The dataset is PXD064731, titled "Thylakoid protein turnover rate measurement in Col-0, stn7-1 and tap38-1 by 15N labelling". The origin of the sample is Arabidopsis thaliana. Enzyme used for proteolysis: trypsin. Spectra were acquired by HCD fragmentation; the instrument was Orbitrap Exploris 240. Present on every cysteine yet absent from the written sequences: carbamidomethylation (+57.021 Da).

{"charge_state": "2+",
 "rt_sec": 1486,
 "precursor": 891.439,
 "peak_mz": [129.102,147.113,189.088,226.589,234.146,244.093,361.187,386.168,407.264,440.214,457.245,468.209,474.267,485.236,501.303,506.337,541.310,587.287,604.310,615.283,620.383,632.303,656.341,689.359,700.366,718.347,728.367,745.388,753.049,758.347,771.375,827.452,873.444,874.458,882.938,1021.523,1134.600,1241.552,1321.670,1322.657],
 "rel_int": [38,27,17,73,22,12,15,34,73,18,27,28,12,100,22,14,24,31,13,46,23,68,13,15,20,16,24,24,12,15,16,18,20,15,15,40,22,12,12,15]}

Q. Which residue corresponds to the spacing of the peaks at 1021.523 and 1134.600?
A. The distance between the peaks is 113.077, which fits the residue mass of leucine or isoleucine (L/I), 113.084.

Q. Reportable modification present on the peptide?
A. No, none.

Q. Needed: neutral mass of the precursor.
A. 1780.863 Da, where the mass equals 2 times (m/z − 1.00728).

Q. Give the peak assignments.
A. 147.11 = y1 +K | 234.15 = y2 +S | 541.31 = y5 +HGI | 656.34 = y6 +D | 771.38 = y7 +D | 1021.52 = y9 +HL | 1134.60 = y10 +I | 689.36 = y13++ +SGV | 189.09 = b2 +ST | 1241.55 = b12 | 129.10 = y1-H2O | 882.94 = parent-NH3++

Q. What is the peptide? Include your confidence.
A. STSESGVIHLDDHGISK
ID confidence: firm, 99%

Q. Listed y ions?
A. y1, y2, y5, y6, y7, y9, y10 and y13.